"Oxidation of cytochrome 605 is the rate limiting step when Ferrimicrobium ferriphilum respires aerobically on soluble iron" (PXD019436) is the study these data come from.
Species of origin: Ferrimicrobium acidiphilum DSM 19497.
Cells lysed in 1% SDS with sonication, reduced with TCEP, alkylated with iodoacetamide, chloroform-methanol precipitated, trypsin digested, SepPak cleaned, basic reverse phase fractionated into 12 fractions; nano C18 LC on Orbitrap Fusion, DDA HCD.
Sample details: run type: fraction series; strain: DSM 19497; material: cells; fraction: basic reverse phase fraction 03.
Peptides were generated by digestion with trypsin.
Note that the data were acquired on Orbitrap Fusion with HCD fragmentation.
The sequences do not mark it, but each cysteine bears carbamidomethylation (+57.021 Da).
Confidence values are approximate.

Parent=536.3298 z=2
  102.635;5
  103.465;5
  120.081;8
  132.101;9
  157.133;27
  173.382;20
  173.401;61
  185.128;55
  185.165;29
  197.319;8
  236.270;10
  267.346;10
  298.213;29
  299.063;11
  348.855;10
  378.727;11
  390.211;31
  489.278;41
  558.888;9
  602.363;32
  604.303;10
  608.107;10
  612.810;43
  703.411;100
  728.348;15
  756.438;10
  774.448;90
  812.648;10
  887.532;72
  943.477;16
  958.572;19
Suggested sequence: LALATLVSQR (prob. 99%)
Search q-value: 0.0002
Protein: Putative ABC transporter ATP-binding protein YheS (yheS, A0A0D8FYT7)
Residues: 453-462
Taxon: Ferrimicrobium acidiphilum
Precursor neutral mass: 1070.645 Da
Order not fixed by the main ion series: S8-R10
Peak annotations: 157.133 -> a2, 185.128 -> b2, 298.213 -> b3, 378.727 -> y7-H2O^2+, 390.211 -> y3, 489.278 -> y4, 602.363 -> y5, 703.411 -> y6, 756.438 -> y7-H2O, 774.448 -> y7, 887.532 -> y8, 958.572 -> y9